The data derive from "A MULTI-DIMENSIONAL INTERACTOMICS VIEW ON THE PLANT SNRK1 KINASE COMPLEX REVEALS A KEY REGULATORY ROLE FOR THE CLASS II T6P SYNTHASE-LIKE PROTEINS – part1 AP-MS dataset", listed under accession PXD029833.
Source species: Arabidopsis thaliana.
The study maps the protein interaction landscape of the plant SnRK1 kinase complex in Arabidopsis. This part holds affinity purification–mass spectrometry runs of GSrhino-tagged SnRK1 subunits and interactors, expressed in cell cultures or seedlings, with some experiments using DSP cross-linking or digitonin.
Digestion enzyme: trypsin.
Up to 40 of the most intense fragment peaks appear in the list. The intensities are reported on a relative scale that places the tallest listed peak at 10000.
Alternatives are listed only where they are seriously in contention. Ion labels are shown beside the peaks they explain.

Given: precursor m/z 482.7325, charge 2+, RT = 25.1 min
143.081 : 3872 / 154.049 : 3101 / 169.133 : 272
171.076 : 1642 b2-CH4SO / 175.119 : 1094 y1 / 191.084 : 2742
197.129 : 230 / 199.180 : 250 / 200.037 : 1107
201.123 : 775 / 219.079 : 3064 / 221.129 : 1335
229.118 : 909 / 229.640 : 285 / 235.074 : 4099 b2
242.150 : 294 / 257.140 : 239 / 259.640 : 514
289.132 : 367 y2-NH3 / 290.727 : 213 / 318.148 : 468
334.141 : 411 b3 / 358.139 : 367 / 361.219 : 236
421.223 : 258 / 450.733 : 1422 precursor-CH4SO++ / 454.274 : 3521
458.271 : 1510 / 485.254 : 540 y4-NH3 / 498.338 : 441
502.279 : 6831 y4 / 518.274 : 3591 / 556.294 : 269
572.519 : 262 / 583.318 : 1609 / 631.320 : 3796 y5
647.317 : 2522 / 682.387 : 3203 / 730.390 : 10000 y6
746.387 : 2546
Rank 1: SM[+15.9949]VEPVMR
Certainty: 0.95
Modified residues: oxidation on M2; Formula: C39H69N11O13S2; Precursor mass error: -1.4 ppm; Neutral mass: 963.450 Da